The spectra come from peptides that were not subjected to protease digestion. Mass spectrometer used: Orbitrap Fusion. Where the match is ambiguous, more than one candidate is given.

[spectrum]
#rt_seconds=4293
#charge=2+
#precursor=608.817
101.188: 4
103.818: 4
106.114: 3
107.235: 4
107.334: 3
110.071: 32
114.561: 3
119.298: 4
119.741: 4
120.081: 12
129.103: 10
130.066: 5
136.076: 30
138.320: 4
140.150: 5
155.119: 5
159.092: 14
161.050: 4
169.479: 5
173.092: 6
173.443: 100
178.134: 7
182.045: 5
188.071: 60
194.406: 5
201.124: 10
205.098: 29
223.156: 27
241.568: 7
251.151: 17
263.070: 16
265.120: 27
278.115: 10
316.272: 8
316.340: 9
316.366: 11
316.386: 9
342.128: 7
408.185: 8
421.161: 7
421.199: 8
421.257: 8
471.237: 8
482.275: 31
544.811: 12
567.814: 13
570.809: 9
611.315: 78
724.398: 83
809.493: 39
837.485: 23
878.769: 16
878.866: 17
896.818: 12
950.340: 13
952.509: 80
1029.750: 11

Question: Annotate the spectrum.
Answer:
201.124 y2-64
265.120 y2
342.128 internal-PDE
482.275 b4
611.315 b5
724.398 b6
809.493 a7
837.485 b7
952.509 b8

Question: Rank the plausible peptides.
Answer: RIPDEIIDM[+15.9949]V, confident, 99%

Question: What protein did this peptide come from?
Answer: U6 snRNA-associated Sm-like protein LSm4 (LSM4, Q9Y4Z0), residues 70 to 79.

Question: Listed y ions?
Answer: y2.

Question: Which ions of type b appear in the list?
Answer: b4, b5, b6, b7 and b8.

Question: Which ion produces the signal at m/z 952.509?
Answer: You are looking at b8 at m/z 952.509, which corresponds to the first 8 residues (RIPDEIID), charge 1+.